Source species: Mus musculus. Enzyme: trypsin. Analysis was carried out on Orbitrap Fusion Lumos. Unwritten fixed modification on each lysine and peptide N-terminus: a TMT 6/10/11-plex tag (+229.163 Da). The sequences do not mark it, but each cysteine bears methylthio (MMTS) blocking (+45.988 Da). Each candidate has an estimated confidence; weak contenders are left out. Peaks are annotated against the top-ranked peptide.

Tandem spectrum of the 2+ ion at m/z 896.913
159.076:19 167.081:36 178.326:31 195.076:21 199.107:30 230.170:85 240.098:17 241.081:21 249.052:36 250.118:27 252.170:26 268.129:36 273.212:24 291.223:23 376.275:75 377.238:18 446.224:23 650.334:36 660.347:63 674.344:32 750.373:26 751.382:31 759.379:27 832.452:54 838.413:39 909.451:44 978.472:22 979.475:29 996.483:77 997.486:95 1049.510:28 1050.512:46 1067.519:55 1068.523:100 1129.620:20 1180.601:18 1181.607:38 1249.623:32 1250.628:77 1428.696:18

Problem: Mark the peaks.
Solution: 446.224 is y5 | 377.238 is b1 +F | 650.334 is b4 +SGE | 751.382 is b5 +T | 838.413 is b6 +S | 909.451 is b7 +A | 996.483 is b8 +S | 1067.519 is b9 +A | 1180.601 is b10 +L | 978.472 is b8-H2O | 1049.510 is b9-H2O | 1249.623 is b11-H3PO4 | 230.170 is cleaved tag | 997.486 is b8+i

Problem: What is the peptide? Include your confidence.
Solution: FSGETSASALS(+79.97)PTSAA
Est. probability: 99%

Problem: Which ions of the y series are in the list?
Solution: y5.

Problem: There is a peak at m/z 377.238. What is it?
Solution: The m/z 377.238 peak is b1, meaning the first residue (F), charge 1+.

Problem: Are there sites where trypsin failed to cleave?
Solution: Missed sites: 0.